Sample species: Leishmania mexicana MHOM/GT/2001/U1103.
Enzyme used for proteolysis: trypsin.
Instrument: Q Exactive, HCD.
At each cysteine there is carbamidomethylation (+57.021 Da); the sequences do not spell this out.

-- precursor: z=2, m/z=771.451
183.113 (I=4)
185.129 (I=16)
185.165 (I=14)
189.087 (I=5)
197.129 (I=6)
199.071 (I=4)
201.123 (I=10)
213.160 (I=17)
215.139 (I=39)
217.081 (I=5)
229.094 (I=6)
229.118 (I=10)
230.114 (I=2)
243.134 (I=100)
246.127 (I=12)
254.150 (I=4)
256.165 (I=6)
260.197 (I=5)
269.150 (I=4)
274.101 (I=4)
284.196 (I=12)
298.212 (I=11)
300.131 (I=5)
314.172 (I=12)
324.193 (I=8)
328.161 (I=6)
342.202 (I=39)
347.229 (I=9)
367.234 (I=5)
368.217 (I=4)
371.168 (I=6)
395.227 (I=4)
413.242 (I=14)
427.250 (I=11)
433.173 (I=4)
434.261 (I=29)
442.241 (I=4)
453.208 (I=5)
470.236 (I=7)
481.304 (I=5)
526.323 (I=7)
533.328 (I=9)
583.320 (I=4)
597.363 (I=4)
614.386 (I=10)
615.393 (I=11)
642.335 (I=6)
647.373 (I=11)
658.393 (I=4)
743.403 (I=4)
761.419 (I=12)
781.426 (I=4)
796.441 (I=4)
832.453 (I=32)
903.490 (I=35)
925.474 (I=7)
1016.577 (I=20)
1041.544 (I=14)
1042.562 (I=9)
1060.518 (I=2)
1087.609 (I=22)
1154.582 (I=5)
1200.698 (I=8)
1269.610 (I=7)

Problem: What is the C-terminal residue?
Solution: Lysine (K).

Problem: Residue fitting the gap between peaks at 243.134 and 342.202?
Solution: The match is valine (V): gap 99.068, residue mass 99.068.

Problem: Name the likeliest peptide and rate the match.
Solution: LEVLALAANNVSSLK, 99%

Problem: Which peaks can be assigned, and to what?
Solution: 183.11 [int. SL-H2O], 185.13 [int. LA], 185.17 [int. VL-CO], 201.12 [int. SL], 213.16 [int. VL], 215.14 [a(2)], 229.09 [int. NN], 229.12 [int. EV], 243.13 [b(2)], 256.17 [int. ALA], 260.20 [y(2)], 284.20 [int. VLA], 298.21 [int. LAL], 300.13 [int. ANN], 324.19 [b(3)-H2O], 328.16 [int. NNV], 342.20 [b(3)], 347.23 [y(3)], 371.17 [int. AANN], 413.24 [int. EVLA], 434.26 [y(4)], 526.32 [b(5)], 533.33 [y(5)], 647.37 [y(6)], 743.40 [y(7)-H2O], 761.42 [y(7)], 832.45 [y(8)], 903.49 [y(9)], 1016.58 [y(10)], 1087.61 [y(11)], 1200.70 [y(12)]